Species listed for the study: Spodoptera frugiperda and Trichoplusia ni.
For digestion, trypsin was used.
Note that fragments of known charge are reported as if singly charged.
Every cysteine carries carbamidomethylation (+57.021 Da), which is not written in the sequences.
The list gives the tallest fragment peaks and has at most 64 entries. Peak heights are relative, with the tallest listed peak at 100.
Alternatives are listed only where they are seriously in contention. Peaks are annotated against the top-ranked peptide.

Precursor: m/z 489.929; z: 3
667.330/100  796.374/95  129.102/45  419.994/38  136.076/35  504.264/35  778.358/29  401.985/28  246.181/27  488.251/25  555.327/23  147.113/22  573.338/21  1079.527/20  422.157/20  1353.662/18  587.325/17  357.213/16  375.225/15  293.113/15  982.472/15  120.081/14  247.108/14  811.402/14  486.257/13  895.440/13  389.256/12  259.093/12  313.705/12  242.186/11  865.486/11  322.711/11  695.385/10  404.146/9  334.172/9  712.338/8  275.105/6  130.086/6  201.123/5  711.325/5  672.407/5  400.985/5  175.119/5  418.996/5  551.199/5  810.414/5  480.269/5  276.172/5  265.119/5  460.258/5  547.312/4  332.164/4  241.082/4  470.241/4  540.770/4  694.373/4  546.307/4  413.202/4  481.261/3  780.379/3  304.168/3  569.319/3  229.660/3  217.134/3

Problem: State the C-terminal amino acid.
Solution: Lysine, written K.

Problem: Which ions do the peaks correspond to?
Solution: y1 = 147.113; y2 = 246.181; y3 = 375.225; y4 = 504.264; y5 = 667.330; y5 2+ = 334.172; y6 = 796.374; y7 = 895.440; y8 = 982.472; y9 = 1079.527; b2 = 242.186; b3 = 389.256; b5 = 573.338; b6 = 672.407; y1-H2O = 129.102; y1-NH3 = 130.086; y3-H2O = 357.213; y4-H2O = 486.257; y6-H2O = 778.358; b5-H2O = 555.327; int EE-H2O = 241.082; int EE = 259.093; int EY-CO = 265.119; int EY-H2O = 275.105; int KF = 276.172; int EY = 293.113; int FPS = 332.164; int EYE-H2O = 404.146; int PSVE = 413.202; int EYE = 422.157; int KFPS = 460.258; int EYEE = 551.199; imm. F = 120.081; imm. Y = 136.076

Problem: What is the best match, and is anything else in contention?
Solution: IKFPSVEYEEVK (0.99)

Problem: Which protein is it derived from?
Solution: Menin (LOC113497173, A0A7E5VW90, Trichoplusia ni), residues 69 to 80.